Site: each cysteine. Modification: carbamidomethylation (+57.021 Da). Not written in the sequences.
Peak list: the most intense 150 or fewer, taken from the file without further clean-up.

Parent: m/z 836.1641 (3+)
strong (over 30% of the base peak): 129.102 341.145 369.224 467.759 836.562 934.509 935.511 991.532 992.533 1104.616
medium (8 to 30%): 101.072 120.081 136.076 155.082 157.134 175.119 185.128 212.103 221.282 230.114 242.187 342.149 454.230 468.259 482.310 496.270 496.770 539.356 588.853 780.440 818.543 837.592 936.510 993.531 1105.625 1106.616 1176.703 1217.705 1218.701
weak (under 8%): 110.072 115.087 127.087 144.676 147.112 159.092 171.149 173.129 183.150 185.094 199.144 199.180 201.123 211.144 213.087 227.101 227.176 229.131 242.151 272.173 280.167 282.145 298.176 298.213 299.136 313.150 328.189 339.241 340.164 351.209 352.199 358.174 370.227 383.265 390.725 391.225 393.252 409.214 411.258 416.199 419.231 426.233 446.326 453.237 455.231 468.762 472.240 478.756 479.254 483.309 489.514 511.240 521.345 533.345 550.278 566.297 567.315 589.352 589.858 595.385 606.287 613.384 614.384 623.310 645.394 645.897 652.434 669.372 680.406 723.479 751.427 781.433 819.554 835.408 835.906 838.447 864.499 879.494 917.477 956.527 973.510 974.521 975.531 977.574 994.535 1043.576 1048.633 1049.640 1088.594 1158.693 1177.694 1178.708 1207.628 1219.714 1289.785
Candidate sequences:
#1 ALLKPLSIPN[+0.9840]QLLLGPGPSNLPPR [90%]
#2 ALLKPLSIPNQ[+0.9840]LLLGPGPSNLPPR [5%]
Modified residues: deamidation on N10 | Formula: C116H196N30O31 | Calculated mass: 2505.4683 Da | Precursor mass error: +0.9 ppm | Intensity explained: 72% | Protein match: Alanine--glyoxylate aminotransferase (AGXT, P21549) | Position in protein: 13-36 | Protein's organism: Homo sapiens | Neutral mass: 2505.470 Da
Interpreted peaks, taking the likeliest candidate: 175.119 y1 +R | 272.173 y2 +P | 369.224 y3 +P | 482.310 y4 +L | 780.440 y7 +PSN | 390.725 y7^2+ | 419.231 y8^2+ +G | 934.509 y9 +P | 467.759 y9^2+ | 991.532 y10 +G | 496.270 y10^2+ | 1104.616 y11 +L | 1217.705 y12 +L | 185.128 b2 +AL | 298.213 b3 +L | 723.479 b7 | 1048.633 b10 +IPN[+0.9840] | 1176.703 b11 +Q | 588.853 b11^2+ | 1289.785 b12 +L | 645.394 b12^2+ | 352.199 y3-NH3 | 917.477 y9-NH3 | 818.543 b8-H2O | 1158.693 b11-H2O | 157.134 a2 | 127.087 GP-CO internal | 155.082 GP internal | 173.129 LS-CO internal | 183.150 PL-CO internal | 185.094 PS internal | 199.180 LL-CO internal | 201.123 LS internal | 211.144 PL internal | 212.103 GPG internal | 213.087 PN[+0.9840] internal | 227.176 LL internal | 242.151 QL internal | 242.187 LK internal | 280.167 PLS-H2O internal | 298.176 PLS internal | 299.136 PSN internal | 339.241 LKP internal | 341.145 PN[+0.9840]Q internal | 411.258 PLSI internal | 454.230 IPN[+0.9840]Q internal | 566.297 PGPSNL internal | 567.315 PN[+0.9840]QLL internal | 101.072 immonium Q | 342.149 PN[+0.9840]Q internal 13C | 370.227 y3 13C | 391.225 y7^2+ 13C | 455.231 IPN[+0.9840]Q internal 13C | 468.259 y9^2+ 13C | 468.762 y9^2+ 13C2 | 483.309 y4 13C | 496.770 y10^2+ 13C | 589.352 b11^2+ 13C | 589.858 b11^2+ 13C2 | 645.897 b12^2+ 13C | 935.511 y9 13C | 936.510 y9 13C2 | 992.533 y10 13C | 993.531 y10 13C2 | 994.535 y10 13C3 | 1049.640 b10 13C | 1105.625 y11 13C | 1218.701 y12 13C | 1219.714 y12 13C2

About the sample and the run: The sample was prepared from Homo sapiens. Conditions of this sample: material: liver tissue; method: LC-MS/MS, Q Exactive HF. The proteins underwent trypsin digestion. Dissociation method: HCD.